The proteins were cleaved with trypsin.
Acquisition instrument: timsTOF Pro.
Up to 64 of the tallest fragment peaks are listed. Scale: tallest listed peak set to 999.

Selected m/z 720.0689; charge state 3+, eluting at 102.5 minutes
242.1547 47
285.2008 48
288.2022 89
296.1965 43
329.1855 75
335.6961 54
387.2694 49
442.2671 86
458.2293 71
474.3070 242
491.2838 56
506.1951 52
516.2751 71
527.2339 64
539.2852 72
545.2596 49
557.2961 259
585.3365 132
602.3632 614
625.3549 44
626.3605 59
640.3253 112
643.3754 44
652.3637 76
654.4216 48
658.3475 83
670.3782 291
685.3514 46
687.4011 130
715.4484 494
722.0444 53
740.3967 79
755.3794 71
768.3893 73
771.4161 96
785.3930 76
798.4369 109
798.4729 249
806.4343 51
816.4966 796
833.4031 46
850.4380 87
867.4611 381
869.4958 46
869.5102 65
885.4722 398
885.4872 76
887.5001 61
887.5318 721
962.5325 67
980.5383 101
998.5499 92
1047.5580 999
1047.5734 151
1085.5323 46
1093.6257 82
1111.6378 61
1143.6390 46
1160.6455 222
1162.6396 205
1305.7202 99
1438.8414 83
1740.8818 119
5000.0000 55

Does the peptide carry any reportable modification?
Yes, specifically carbamidomethylation on C11.

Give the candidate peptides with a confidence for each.
VQITDLQSLLC(cam)ATLQSVLR
Match probability: 0.99
Runners-up: none

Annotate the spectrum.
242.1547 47 unassigned
285.2008 48 unassigned
288.2022 89 y2
296.1965 43 unassigned
329.1855 75 unassigned
335.6961 54 unassigned
387.2694 49 y3
442.2671 86 b4
458.2293 71 unassigned
474.3070 242 y4
491.2838 56 unassigned
506.1951 52 unassigned
516.2751 71 unassigned
527.2339 64 unassigned
539.2852 72 b5-H2O
545.2596 49 unassigned
557.2961 259 b5
585.3365 132 y5-NH3
602.3632 614 y5
625.3549 44 unassigned
626.3605 59 unassigned
640.3253 112 unassigned
643.3754 44 unassigned
652.3637 76 b6-H2O
654.4216 48 unassigned
658.3475 83 unassigned
670.3782 291 b6
685.3514 46 unassigned
687.4011 130 unassigned
715.4484 494 y6
722.0444 53 unassigned
740.3967 79 unassigned
755.3794 71 unassigned
768.3893 73 unassigned
771.4161 96 unassigned
785.3930 76 unassigned
798.4369 109 b7
798.4729 249 unassigned
806.4343 51 unassigned
816.4966 796 y7
833.4031 46 unassigned
850.4380 87 unassigned
867.4611 381 b8-H2O
869.4958 46 unassigned
869.5102 65 unassigned
885.4722 398 b8
885.4872 76 unassigned
887.5001 61 unassigned
887.5318 721 y8
962.5325 67 unassigned
980.5383 101 b9-H2O
998.5499 92 b9
1047.5580 999 y9
1047.5734 151 unassigned
1085.5323 46 unassigned
1093.6257 82 b10-H2O
1111.6378 61 b10
1143.6390 46 unassigned
1160.6455 222 y10
1162.6396 205 unassigned
1305.7202 99 unassigned
1438.8414 83 unassigned
1740.8818 119 unassigned
5000.0000 55 unassigned

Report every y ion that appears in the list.
y2, y3, y4, y5, y6, y7, y8, y9 and y10.

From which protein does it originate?
Importin N-terminal domain-containing protein (EDS130_LOCUS12639, A0A814DQI8, Adineta ricciae), residues 578 to 596 (other genes whose proteins hold it: 2).

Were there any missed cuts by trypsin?
None were missed.

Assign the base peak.
m/z: 1047.5580 | Ion: y9 | Description: the last 9 residues (CATLQSVLR), charge 1+